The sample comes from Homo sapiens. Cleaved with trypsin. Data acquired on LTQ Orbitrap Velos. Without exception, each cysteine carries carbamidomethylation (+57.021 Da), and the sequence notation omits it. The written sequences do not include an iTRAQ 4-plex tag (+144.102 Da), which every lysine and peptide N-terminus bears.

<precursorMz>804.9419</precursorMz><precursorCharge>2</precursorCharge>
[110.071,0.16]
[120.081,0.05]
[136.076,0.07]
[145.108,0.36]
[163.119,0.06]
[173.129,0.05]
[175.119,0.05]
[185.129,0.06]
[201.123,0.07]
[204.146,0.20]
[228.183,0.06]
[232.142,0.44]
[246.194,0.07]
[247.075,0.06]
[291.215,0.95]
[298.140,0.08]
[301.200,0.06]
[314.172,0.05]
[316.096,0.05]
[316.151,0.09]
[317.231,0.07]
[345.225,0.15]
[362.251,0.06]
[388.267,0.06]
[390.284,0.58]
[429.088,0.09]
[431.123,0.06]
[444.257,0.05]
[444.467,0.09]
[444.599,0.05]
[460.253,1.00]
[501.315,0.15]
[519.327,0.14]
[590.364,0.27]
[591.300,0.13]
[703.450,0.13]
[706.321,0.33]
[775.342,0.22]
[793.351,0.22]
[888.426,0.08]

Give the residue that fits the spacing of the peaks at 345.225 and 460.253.
With a residue mass of 115.027, aspartate (D) matches the gap of 115.028.

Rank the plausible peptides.
SLDMDSIIAEVK
Estimated confidence: almost certain

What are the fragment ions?
460.253 -> b3, 291.215 -> y1, 390.284 -> y2, 232.142 -> b1, 145.108 -> cleaved tag, 706.321 -> b5, 590.364 -> y4, 793.351 -> b6, 775.342 -> b6-H2O, 204.146 -> a1, 345.225 -> b2, 501.315 -> y3-H2O, 519.327 -> y3, 703.450 -> y5, 316.151 -> internal DSI, 298.140 -> internal DSI-H2O, 888.426 -> b7-H2O, 317.231 -> a2, 201.123 -> internal SI, 247.075 -> internal DM, 185.129 -> internal IA, 314.172 -> internal IAE, 173.129 -> internal SI-CO

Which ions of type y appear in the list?
y1, y2, y3, y4 and y5.